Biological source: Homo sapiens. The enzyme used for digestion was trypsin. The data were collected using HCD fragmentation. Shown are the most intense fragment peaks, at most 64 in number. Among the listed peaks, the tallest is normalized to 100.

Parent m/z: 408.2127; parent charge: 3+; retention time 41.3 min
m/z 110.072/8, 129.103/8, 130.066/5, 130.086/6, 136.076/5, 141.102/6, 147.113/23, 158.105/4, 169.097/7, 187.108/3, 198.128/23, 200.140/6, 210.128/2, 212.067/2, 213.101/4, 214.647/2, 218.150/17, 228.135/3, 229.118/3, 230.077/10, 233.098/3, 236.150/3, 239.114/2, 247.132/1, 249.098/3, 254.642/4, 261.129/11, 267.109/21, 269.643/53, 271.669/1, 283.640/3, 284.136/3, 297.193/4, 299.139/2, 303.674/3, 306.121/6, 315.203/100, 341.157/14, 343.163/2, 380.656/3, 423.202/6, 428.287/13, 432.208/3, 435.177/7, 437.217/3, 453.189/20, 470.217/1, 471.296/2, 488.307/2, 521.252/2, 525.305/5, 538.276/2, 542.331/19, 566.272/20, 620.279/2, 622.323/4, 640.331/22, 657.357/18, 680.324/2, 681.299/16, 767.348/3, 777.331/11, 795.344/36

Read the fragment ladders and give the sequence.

Precursor neutral mass is 1221.616 Da (m/z 408.2127, charge state 3+).

y ions in order from the C-terminus, measured from water plus a proton (19.018):
y1 147.113: +128.095 = K
y2 218.150: +71.037 = A
y3 315.203: +97.053 = P
y4 428.287: +113.084 = L/I
y5 542.331: +114.044 = N
y6 657.357: +115.026 = a mass that would fit D
From the final y ion to the whole peptide (MH+): 565.27 = a gap that this step does not resolve

We read the b series from the N-terminus, starting from a proton (1.007):
b2 267.109: +266.102 = a gap that could be E + H
b3 453.189: +186.080 = W
b4 566.272: +113.083 = L/I
b5 681.299: +115.027 = a mass that would fit D
b6 795.344: +114.045 = N

These singly charged ions give only part of the sequence: [266.102 Da]WL[115.027 Da]NLPAK. Any L could be I.

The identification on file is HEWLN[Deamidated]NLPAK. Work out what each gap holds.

266.102 = HE (calculated 266.102)
115.027 = N[Deamidated] (calculated 115.027)
Whole peptide: calculated 1221.614 Da, measured 1221.616.

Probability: 0.99
Ion assignments:
- Imm-H, 110.07
- y1-H2O, 129.10
- y1-NH3, 130.09
- int. PA-CO, 141.10
- y1, 147.11
- y3^2, 158.11
- int. PA, 169.10
- y2-H2O, 200.14
- y4^2, 214.65
- y2, 218.15
- int. NL, 228.14
- int. LN[Deamidated], 229.12
- int. N[Deamidated]N, 230.08
- a2, 239.11
- b2-H2O, 249.10
- b2, 267.11
- y5^2, 271.67
- b4^2, 283.64
- y3-H2O, 297.19
- y3, 315.20
- b5^2, 341.16
- int. LN[Deamidated]N, 343.16
- y4, 428.29
- b3-H2O, 435.18
- b3, 453.19
- y5-NH3, 525.31
- a4, 538.28
- y5, 542.33
- b4, 566.27
- y6-NH3, 640.33
- y6, 657.36
- b5, 681.30
- a6, 767.35
- b6-H2O, 777.33
- b6, 795.34